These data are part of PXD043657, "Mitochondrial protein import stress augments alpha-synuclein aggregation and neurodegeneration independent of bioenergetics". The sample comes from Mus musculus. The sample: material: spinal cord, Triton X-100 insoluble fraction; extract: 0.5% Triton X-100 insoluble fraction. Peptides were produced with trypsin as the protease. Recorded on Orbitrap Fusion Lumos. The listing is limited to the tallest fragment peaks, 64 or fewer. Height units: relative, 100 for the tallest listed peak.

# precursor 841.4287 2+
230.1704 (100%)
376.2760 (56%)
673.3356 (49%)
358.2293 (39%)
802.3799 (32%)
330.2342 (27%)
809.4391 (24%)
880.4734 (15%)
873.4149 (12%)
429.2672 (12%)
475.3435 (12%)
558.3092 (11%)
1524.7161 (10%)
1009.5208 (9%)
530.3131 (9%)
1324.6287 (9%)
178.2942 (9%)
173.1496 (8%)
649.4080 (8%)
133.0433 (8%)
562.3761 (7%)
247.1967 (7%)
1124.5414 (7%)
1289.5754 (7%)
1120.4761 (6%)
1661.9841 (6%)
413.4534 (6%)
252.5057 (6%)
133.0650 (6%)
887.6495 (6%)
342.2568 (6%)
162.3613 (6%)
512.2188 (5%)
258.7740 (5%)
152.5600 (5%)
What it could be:
* (tmt)-QAEDEAC(cam)SSVK(tmt) (confidence 0.99)
PTMs: a TMT 6/10/11-plex tag on the N-terminus, carbamidomethylation on C7 and a TMT 6/10/11-plex tag on K11
Elemental formula: C63[13C]8H118N16[15N]2O26S
Monoisotopic mass: 1680.8394 Da
Error: +2.0 ppm
Explained intensity: 82%
Species: Mus musculus
Precursor neutral mass: 1680.843 Da
Order not fixed by the main ion series: none
Peak identities: [(133.0433, "immonium C(cam)"), (230.1704, "whole tag"), (330.2342, "a1+"), (358.2293, "b1+"), (376.2760, "y1+"), (429.2672, "b2+"), (475.3435, "y2+"), (530.3131, "a3+"), (558.3092, "b3+"), (562.3761, "y3+"), (649.4080, "y4+"), (673.3356, "b4+"), (802.3799, "b5+"), (809.4391, "y5+"), (873.4149, "b6+"), (880.4734, "y6+"), (1009.5208, "y7+"), (1120.4761, "b8+"), (1124.5414, "y8+"), (1324.6287, "y10+")]